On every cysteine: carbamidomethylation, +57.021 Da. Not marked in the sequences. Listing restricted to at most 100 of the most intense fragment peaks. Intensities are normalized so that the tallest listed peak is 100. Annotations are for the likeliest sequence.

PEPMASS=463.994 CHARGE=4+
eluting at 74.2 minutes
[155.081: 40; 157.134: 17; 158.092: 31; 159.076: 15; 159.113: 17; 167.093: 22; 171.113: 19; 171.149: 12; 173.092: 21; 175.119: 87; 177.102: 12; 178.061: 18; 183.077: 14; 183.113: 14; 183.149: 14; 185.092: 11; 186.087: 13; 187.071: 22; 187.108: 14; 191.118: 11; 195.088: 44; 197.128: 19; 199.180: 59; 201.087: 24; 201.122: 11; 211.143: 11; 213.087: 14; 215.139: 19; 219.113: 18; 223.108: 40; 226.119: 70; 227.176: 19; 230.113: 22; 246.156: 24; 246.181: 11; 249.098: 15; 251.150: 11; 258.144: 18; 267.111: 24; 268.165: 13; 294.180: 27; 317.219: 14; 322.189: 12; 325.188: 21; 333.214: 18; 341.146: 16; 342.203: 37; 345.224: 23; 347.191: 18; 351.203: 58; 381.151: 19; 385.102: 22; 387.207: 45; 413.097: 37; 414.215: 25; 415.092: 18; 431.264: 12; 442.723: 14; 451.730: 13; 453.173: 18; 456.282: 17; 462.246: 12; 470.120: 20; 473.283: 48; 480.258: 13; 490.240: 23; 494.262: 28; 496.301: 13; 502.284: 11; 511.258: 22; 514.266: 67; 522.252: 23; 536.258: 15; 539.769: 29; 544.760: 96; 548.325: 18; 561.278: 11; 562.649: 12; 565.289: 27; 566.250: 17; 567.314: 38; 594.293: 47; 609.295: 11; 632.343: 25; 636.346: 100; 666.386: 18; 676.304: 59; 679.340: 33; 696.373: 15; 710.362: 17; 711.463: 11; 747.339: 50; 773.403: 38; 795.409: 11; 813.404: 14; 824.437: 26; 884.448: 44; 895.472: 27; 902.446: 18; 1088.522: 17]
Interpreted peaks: y1-NH3 158.092, y1 175.119, a2 199.180, b2 227.176, y2 246.156, int PQV 325.188, int DPQ 341.146, b3 342.203, y3 345.224, y6²⁺ 387.207, y7-H2O²⁺ 442.723, y7²⁺ 451.730, int GEEH 453.173, y4 473.283, y9²⁺ 544.760, b5 567.314, y10²⁺ 594.293, y5 636.346, b6 666.386, y6 773.403, b14-H2O²⁺ 795.409, y7 902.446, y9 1088.522
Best hit: ILDPQVVGEEHYQVAR
Certainty: 0.99
PTMs: none
Theoretical neutral mass: 1851.9479 Da
Intensity explained: 33%
Bonds covered: 12 of 15
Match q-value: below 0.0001
Taxon: Ruegeria pomeroyi
Measured neutral mass: 1851.947 Da
Order taken from the database: P4-Q5, G8-E9
Likely co-fragmented peptide: YLHPAQLAFAEK, charge 3, m/z 463.25; its peaks: y3 347.191, b3 414.215, y4 494.262, b6 710.362

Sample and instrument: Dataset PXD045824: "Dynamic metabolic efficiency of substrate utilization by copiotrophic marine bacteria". Species in the dataset: Alteromonas macleodii and Ruegeria pomeroyi DSS-3. The digest was prepared with trypsin. The instrument used was Orbitrap Fusion.